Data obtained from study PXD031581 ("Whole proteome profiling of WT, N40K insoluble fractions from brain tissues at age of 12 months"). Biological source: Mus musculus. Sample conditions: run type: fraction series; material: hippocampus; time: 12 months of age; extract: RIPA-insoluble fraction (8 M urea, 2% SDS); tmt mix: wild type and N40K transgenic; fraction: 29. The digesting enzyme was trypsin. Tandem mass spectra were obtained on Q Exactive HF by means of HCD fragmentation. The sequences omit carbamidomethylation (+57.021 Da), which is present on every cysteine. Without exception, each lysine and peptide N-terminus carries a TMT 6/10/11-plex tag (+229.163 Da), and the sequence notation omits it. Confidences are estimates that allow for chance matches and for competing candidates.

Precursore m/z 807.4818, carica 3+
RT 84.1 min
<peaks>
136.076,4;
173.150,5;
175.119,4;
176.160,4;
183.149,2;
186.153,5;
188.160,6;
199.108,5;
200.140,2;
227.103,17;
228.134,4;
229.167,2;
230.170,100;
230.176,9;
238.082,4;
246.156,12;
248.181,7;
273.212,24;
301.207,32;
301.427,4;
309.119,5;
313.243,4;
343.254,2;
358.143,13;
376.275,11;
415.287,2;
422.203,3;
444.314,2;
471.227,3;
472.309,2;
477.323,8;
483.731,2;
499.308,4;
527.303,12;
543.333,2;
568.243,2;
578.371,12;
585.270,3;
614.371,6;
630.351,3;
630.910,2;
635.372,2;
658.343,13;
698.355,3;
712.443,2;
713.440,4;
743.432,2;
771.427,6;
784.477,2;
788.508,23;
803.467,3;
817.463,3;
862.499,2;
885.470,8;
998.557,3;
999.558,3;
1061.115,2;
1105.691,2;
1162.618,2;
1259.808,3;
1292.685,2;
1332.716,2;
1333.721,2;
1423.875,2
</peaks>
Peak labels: 376.275: y1 +K | 477.323: y2 +T | 578.371: y3 +T | 788.508: y5 +PI | 1259.808: y8 +GGK | 301.207: b1 +A | 527.303: b3 +PE | 658.343: b4 +M | 771.427: b5 +I | 885.470: b6 +N | 998.557: b7 +L | 273.212: a1 | 499.308: a3 | 630.351: a4 | 743.432: a5 | 358.143: internal-PEM | 471.227: internal-PEMI | 472.309: internal-GGK | 585.270: internal-PEMIN | 635.372: internal-YGGK | 698.355: internal-PEMINL | 136.076: Y immonium | 230.170: intact tag | 999.558: b7 iso1
Candidates, best first:
#1 APEMINLYGGKPITTK - 99%
Elemental formula: C102[13C]12H189N22[15N]3O29S
Monoisotopic mass: 2419.4117 Da
Precursor mass error: +4.9 ppm
Bonds covered: 11 of 15
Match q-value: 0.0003
Protein: BMP-2-inducible protein kinase (Bmp2k, Q91Z96)